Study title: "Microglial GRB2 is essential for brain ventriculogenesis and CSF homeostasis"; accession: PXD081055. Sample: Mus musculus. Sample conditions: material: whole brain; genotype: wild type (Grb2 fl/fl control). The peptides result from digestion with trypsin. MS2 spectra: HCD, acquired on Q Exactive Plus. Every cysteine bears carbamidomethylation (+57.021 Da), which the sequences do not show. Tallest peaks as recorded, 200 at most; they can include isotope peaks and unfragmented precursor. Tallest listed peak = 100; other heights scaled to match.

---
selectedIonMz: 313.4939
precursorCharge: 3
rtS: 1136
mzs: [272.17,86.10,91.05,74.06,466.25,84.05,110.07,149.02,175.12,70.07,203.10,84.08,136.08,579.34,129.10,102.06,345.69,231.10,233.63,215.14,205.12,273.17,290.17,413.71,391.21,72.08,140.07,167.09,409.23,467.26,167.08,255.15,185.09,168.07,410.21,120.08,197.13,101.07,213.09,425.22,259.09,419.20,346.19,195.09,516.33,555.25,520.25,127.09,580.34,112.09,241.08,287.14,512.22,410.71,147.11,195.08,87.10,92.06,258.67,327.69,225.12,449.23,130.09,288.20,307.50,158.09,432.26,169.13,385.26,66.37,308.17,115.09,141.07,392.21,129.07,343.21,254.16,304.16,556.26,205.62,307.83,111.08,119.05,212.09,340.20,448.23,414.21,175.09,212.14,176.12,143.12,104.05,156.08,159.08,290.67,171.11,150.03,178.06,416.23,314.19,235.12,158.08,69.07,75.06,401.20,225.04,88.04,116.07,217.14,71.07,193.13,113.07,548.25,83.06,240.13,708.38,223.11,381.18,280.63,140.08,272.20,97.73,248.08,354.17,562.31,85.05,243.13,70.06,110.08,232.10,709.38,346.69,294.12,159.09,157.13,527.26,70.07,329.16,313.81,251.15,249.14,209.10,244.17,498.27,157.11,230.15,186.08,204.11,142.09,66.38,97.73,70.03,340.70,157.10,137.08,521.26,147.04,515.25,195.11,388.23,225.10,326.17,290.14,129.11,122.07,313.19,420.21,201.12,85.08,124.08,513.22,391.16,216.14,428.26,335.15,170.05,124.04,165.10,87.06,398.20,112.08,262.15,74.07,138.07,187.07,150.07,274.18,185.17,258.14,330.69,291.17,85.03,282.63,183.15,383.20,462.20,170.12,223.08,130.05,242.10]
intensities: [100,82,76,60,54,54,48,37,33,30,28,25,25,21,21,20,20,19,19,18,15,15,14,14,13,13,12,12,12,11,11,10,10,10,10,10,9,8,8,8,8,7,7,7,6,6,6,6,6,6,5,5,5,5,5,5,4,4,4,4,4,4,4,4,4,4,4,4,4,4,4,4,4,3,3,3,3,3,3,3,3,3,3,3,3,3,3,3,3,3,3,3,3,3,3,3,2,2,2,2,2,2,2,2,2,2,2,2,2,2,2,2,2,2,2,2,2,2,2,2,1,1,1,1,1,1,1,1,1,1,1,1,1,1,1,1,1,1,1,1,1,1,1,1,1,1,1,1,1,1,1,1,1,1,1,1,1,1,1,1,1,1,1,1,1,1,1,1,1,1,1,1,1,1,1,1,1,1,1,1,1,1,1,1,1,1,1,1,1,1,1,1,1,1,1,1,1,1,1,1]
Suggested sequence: TEELGHPR [99%]
PTMs: none | Elemental formula: C39H63N13O14 | Theoretical neutral mass: 937.4617 Da | Precursor mass error: -2.0 ppm | Intensity explained: 59% | Cleavages seen: 6 of 7 | Organism: Mus musculus | Observed mass: 937.460 Da
Ions assigned: y2 at 272.17 | imm(L/I) at 86.10 | a1 at 74.06 | y4 at 466.25 | imm(E-H2O) at 84.05 | imm(H) at 110.07 | y1 at 175.12 | imm(P) at 70.07 | a2 at 203.10 | y5 at 579.34 | imm(E) at 102.06 | y6-H2O²⁺ at 345.69 | b2 at 231.10 | y4²⁺ at 233.63 | internal EL-CO at 215.14 | y3²⁺ at 205.12 | y2 iso1 at 273.17 | y5²⁺ at 290.17 | internal GH-CO at 167.09 | y3 at 409.23 | y4 iso1 at 467.26 | y2-NH3 at 255.15 | y7-H2O²⁺ at 410.21 | b2-H2O at 213.09 | internal EE at 259.09 | y6-H2O²⁺ iso1 at 346.19 | internal GH at 195.09 | y5 iso1 at 580.34 | imm(R-NH3) at 112.09 | internal EE-H2O at 241.08 | y7-H2O²⁺ iso1 at 410.71 | imm(L/I) iso1 at 87.10 | internal EL-H2O at 225.12 | y4-NH3 at 449.23 | y1-NH3 at 158.09 | y2-H2O at 254.16 | y3²⁺ iso1 at 205.62 | imm(H) iso1 at 111.08 | y1 iso1 at 176.12 | internal LG-CO at 143.12 | y5²⁺ iso1 at 290.67 | internal LG at 171.11 | internal HP at 235.12 | a1 iso1 at 75.06 | imm(P) iso1 at 71.07 | y6 at 708.38 | y5-NH3 at 562.31 | imm(E-H2O) iso1 at 85.05 | internal EL at 243.13 | b2 iso1 at 232.10 | y6 iso1 at 709.38 | y6-H2O²⁺ iso2 at 346.69 | y1-H2O at 157.11 | a2 iso1 at 204.11 | imm(R) at 129.11 | internal EL-CO iso1 at 216.14 | y5²⁺ iso2 at 291.17